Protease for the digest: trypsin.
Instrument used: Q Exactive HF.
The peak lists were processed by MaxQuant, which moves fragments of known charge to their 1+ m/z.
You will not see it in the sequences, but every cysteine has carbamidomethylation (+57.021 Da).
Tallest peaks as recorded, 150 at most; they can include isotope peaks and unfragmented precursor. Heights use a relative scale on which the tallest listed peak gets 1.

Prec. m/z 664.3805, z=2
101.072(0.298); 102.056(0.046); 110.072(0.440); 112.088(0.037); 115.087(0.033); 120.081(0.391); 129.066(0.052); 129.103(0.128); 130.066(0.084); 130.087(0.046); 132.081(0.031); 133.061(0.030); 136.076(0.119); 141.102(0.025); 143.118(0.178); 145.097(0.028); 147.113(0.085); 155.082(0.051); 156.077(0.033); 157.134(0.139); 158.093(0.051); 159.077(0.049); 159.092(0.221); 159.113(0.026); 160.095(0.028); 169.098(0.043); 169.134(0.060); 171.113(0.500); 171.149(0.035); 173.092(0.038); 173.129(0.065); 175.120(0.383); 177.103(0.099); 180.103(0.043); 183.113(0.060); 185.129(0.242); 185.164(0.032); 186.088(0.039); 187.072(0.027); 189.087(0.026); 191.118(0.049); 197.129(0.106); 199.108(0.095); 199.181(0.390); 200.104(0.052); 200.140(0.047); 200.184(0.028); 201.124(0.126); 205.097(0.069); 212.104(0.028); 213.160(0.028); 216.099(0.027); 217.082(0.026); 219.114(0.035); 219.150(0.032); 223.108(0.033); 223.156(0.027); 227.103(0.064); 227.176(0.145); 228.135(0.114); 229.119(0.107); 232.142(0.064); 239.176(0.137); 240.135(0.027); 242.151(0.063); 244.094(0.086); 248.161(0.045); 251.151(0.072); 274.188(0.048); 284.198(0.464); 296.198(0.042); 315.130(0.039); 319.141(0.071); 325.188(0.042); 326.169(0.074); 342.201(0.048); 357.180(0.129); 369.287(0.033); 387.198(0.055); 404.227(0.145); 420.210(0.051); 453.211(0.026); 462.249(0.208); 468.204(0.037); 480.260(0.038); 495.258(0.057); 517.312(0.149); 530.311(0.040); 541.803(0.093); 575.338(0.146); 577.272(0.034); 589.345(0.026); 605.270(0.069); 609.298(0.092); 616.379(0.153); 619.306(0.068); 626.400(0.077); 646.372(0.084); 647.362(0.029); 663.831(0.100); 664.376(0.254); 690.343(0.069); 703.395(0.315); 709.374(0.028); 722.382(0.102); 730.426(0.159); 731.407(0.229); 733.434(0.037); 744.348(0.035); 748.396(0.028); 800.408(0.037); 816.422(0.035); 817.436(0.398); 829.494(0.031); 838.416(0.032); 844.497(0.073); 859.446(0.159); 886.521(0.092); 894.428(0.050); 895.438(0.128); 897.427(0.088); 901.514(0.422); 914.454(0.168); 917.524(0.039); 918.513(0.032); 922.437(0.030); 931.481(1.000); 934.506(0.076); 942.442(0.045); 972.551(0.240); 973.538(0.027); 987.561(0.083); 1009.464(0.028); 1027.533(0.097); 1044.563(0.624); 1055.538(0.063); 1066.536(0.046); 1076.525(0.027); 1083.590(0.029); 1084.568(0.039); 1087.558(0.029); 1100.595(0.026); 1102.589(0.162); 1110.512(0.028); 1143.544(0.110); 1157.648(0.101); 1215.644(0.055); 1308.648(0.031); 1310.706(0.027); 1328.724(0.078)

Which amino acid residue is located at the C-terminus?
Arginine (R)

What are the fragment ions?
112.088 Imm-R-NH3, 143.118 a2, 158.093 y1-NH3, 171.113 b2, 175.120 y1, 242.151 GAL internal, 274.188 y2, 284.198 b3, 462.249 y4, 575.338 y5, 646.372 y6, 664.376 prec++, 703.395 y7, 800.408 y8-NH3, 817.436 y8, 914.454 y9-NH3, 931.481 y9, 1027.533 y10-NH3, 1044.563 y10, 1157.648 y11

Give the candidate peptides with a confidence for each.
1) VAIINNGALGMVR 0.99

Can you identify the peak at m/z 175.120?
The ion y1 accounts for m/z 175.120: the last residue (R), charge 1+.

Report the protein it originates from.
Acetolactate synthase (ilvB2, A0ABY3YXL5), residues 495 to 507.

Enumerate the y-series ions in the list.
y1, y2, y4, y5, y6, y7, y8, y9, y10 and y11.